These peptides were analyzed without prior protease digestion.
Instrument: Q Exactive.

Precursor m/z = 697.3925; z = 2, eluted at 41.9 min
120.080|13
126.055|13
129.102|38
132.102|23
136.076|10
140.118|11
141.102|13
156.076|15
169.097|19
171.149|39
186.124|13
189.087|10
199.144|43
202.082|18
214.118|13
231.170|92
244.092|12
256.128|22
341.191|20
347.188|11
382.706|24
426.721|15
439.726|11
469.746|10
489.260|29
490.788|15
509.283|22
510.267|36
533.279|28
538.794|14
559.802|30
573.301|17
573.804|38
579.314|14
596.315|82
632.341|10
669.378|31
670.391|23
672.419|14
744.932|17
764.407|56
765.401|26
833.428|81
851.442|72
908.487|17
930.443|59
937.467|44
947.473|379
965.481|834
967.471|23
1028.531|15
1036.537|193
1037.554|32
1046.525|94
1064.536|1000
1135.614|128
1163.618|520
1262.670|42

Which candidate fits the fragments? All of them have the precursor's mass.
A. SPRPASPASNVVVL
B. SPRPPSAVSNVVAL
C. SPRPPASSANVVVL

Answer A: SPRPASPASNVVVL. Matched b and y ions stand at 13 for A, 4 for B and 9 for C.

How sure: 0.99
Interpreted peaks:
- y1, 132.102
- y2, 231.170
- b3, 341.191
- b5, 509.283
- b6, 596.315
- b7^2, 347.188
- b8, 764.407
- b8^2, 382.706
- b9, 851.442
- b10, 965.481
- b11, 1064.536
- b12, 1163.618
- b13, 1262.670
- b9-H2O, 833.428
- b10-H2O, 947.473
- b11-H2O, 1046.525
- b12-H2O^2, 573.301
- b12-NH3^2, 573.804
- a12, 1135.614
- int(PA-CO), 141.102
- int(PA), 169.097
- int(VV-CO), 171.149
- int(NV-CO), 186.124
- int(VV), 199.144
- int(SN), 202.082
- int(NV), 214.118
- int(PAS), 256.128